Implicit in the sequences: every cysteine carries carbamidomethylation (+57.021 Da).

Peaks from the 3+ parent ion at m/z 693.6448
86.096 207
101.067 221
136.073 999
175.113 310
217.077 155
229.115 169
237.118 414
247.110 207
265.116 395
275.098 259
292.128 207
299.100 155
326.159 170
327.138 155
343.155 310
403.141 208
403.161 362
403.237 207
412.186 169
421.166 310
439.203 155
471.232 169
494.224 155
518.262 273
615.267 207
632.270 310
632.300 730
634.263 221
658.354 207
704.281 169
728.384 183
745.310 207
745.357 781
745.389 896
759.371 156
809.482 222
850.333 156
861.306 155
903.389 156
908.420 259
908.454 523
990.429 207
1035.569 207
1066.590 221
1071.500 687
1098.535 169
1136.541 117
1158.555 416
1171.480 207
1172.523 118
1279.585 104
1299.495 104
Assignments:
86.096: immonium L/I
136.073: immonium Y
265.116: a(2)+
275.098: b(2)-H2O+
327.138: internal YY
403.161: b(3)-H2O+
403.237: y(3)+
421.166: b(3)+
518.262: y(4)+
615.267: y(5)-NH3+
632.300: y(5)+
745.310: b(6)-H2O+
745.389: y(6)+
903.389: b(8)-H2O+
908.454: y(7)+
990.429: b(9)-H2O+
1071.500: y(8)+
1158.555: y(9)+
1171.480: b(10)+
Top hit: EYQLNDSASYYLNDLDR (firm, 99%)
Formula: C90H131N23O34 | Calculated mass: 2077.9229 Da | Error: -5.0 ppm | Explained intensity: 51% | Precursor neutral mass: 2077.913 Da | Order taken from the database: E1-Q3, L4-A8, L15-R17

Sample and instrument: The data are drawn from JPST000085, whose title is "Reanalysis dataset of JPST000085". Species sampled: Homo sapiens. Recorded for this sample: strain: 585A1 induced pluripotent stem cell line; material: cells. The protein sample was treated with trypsin for digestion. Measured on TripleTOF 5600.